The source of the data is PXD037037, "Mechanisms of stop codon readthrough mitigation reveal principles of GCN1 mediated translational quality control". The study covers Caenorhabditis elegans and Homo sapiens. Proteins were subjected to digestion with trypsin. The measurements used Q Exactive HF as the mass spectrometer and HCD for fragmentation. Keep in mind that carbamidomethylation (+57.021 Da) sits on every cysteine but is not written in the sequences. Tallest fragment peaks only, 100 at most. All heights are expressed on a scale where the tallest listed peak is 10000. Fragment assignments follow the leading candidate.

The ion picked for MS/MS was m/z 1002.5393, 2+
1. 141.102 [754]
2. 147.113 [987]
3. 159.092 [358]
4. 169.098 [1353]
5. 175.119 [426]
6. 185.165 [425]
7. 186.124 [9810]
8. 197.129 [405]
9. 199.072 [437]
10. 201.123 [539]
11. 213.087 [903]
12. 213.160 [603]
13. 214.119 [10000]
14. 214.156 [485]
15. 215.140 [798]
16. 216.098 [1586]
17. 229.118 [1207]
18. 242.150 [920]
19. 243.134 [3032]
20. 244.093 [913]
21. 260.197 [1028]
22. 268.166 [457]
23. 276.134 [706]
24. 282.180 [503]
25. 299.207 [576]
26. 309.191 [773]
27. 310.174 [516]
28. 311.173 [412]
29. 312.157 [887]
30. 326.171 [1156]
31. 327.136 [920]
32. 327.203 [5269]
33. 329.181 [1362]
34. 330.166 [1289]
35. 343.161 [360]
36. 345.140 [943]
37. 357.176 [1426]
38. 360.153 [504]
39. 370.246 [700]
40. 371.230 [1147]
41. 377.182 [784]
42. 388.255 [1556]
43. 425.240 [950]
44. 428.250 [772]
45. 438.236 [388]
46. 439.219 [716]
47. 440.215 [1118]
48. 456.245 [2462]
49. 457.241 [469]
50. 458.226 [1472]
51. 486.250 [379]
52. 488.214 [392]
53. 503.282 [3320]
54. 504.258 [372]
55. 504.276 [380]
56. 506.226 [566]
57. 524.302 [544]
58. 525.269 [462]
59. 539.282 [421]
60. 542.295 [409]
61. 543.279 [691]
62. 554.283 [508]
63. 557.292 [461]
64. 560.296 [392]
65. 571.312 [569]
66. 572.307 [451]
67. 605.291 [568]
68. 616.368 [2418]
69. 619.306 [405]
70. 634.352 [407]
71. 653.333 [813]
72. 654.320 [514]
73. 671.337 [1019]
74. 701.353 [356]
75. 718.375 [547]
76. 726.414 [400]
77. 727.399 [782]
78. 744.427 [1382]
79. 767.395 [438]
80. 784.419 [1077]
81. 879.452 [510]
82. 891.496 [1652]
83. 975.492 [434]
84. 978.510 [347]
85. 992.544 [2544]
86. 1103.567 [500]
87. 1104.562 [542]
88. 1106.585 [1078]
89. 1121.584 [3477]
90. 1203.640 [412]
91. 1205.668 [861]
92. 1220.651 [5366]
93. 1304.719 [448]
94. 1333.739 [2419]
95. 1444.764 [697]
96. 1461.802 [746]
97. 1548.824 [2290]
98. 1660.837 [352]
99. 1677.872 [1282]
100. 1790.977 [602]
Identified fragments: 147.113 y(1), 185.165 internal VL-CO, 186.124 a(2), 201.123 internal VE-CO, 213.160 internal VL, 214.119 b(2), 214.156 internal QI-CO, 215.140 internal LE-CO, 216.098 internal SQ, 229.118 internal VE, 242.150 internal QI, 243.134 internal LE, 244.093 internal DQ, 260.197 y(2), 276.134 internal FQ, 299.207 a(3), 309.191 b(3)-H2O, 310.174 b(3)-NH3, 311.173 internal SQI-H2O, 312.157 internal LES-H2O, 327.203 b(3), 329.181 internal SQI, 330.166 internal LES, 345.140 internal ESQ, 357.176 internal QID, 370.246 y(3)-H2O, 371.230 y(3)-NH3, 377.182 internal TFQ, 388.255 y(3), 428.250 a(4), 438.236 b(4)-H2O, 439.219 b(4)-NH3, 456.245 b(4), 458.226 internal LESQ, 486.250 y(4)-NH3, 503.282 y(4), 506.226 internal ETFQ, 525.269 b(5)-H2O, 543.279 b(5), 616.368 y(5), 653.333 b(6)-H2O, 671.337 b(6), 726.414 y(6)-H2O, 727.399 y(6)-NH3, 744.427 y(6), 767.395 b(7)-NH3, 784.419 b(7), 891.496 y(7), 992.544 y(8), 1103.567 y(9)-H2O, 1104.562 y(9)-NH3, 1121.584 y(9), 1220.651 y(10), 1333.739 y(11), 1444.764 y(12)-NH3, 1461.802 y(12), 1548.824 y(13), 1660.837 y(14)-NH3, 1677.872 y(14)
Candidate: NVLESQIVETFQIDQLK [99%]
PTMs: none | Share of listed intensity explained: 80% | Bonds covered: 15 of 16 | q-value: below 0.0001 | From protein: Alpha-mannosidase (aman-1, Q20829) | Species: Caenorhabditis elegans | Observed mass: 2003.064 Da